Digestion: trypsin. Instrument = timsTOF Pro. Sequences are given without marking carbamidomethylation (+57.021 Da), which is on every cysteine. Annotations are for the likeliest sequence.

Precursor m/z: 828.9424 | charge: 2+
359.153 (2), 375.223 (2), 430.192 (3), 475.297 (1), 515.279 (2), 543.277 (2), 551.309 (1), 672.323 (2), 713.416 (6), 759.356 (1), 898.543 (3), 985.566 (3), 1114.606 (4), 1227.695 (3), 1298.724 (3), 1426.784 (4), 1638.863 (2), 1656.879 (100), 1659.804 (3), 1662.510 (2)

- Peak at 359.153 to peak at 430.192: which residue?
  The interval measures 71.039 and matches alanine (A), residue mass 71.037.

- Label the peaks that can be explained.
  m/z 375.223: y3
m/z 713.416: y7
m/z 898.543: y9
m/z 985.566: y10
m/z 1114.606: y11
m/z 1227.695: y12
m/z 1298.724: y13
m/z 1426.784: y14
m/z 359.153: b3
m/z 430.192: b4
m/z 543.277: b5
m/z 672.323: b6
m/z 759.356: b7
m/z 515.279: a5
m/z 1656.879: parent

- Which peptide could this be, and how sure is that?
  TEQALESGKPAAVVEK
Certainty: 0.99